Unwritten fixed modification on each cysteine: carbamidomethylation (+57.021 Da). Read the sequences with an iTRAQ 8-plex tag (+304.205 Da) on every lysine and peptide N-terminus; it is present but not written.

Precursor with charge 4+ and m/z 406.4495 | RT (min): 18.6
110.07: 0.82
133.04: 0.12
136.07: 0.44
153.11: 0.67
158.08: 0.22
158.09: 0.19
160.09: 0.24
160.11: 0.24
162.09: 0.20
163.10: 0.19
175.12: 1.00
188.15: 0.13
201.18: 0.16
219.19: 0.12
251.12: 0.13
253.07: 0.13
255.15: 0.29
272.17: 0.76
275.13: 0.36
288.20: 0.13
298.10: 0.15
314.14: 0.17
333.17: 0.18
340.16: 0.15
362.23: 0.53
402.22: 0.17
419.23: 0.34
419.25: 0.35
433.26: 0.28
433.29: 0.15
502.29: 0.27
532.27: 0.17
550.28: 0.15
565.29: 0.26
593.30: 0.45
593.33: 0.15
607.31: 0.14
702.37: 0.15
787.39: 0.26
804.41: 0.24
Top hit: GACHGQTGMFPR
Confidence in the match: 0.99
Formula: C61[13C]7H107N22[15N]O19S2
Precursor mass error: -4.4 ppm
Explained intensity: 49%
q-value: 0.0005
From protein: Growth factor receptor bound protein 2 (GRB2, A0ABI8AK61)
Taxon: Felis catus
Ion assignments: 175.12 [y1]; 272.17 [y2]; 419.23 [y3]; 550.28 [y4]; 607.31 [y5]; 362.23 [b1]; 433.26 [b2]; 593.30 [b3]; 787.39 [b5]; 158.09 [y1-NH3]; 255.15 [y2-NH3]; 532.27 [y4-H2O]; 298.10 [int(CH)]; 110.07 [imm. H]

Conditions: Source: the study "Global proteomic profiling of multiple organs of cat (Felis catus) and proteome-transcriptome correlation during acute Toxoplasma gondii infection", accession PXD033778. Species of origin: Felis catus. Conditions of this sample: time: 7 days post-infection. The protease here was trypsin. MS instrument: TripleTOF 5600.